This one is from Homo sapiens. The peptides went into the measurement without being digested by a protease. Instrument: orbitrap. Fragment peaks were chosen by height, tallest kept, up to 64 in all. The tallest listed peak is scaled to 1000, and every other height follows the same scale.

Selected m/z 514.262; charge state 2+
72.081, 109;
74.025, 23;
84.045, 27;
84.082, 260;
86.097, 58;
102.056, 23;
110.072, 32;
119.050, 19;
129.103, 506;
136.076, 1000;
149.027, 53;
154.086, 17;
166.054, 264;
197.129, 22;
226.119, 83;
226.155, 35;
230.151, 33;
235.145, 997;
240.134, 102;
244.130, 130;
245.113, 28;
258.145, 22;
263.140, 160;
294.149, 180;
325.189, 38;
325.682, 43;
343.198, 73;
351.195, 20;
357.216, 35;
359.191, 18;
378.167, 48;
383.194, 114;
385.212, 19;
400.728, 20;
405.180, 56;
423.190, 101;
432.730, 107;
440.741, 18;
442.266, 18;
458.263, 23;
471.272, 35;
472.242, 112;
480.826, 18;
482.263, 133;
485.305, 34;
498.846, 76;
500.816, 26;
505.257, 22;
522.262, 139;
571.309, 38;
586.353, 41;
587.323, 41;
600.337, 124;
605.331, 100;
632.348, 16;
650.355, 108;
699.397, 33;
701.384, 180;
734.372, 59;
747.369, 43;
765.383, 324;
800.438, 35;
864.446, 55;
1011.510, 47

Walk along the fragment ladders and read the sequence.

The precursor ion (m/z 514.262, charge 2+) has a neutral mass of 1026.509 Da.

y series, reading in from the C-terminus, initial value water plus a proton (19.018):
y1 166.054: +147.036 = M(+15.99)
y2 294.149: +128.095 = K
y3 423.190: +129.041 = E
y4 522.262: +99.072 = V
y5 650.355: +128.093 = K
y6 765.383: +115.028 = D
y7 864.446: +99.063 = V
Spacing between the final y ion and MH+: 163.07 = Y

b series, read from the N-terminus, starting from a proton (1.007):
b2 263.140: +262.133 = maybe V + Y; order not shown
b3 378.167: +115.027 = D
b5 605.331: +227.164 = maybe K + V; order not shown
b6 734.372: +129.041 = E
From the last b ion up to MH+ less water: 275.13 = maybe F + Q, or K + M(+15.99); order not shown

The matched peptide reads YVDKVEKM[+15.9949] and has a calculated mass of 1026.506 Da.

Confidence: 99%
Marked peaks:
72.08	imm(V)
84.05	imm(E-H2O)
84.08	imm(K-NH3)
102.06	imm(E)
136.08	imm(Y)
166.05	y1
230.15	y2-CH4SO
235.15	a2
240.13	internal EK-H2O
244.13	internal DK
258.15	internal EK
263.14	b2
294.15	y2
325.68	y5²⁺
343.20	internal VDK
351.20	y6-CH4SO²⁺
357.22	internal KVE
359.19	y3-CH4SO
378.17	b3
383.19	y6²⁺
400.73	y7-CH4SO²⁺
405.18	y3-H2O
423.19	y3
432.73	y7²⁺
442.27	internal VDKV
458.26	y4-CH4SO
472.24	internal DKVE
482.26	prec-CH4SO²⁺
505.26	prec-H2O²⁺
522.26	y4
586.35	y5-CH4SO
587.32	b5-H2O
605.33	b5
632.35	y5-H2O
650.36	y5
701.38	y6-CH4SO
734.37	b6
747.37	y6-H2O
765.38	y6
864.45	y7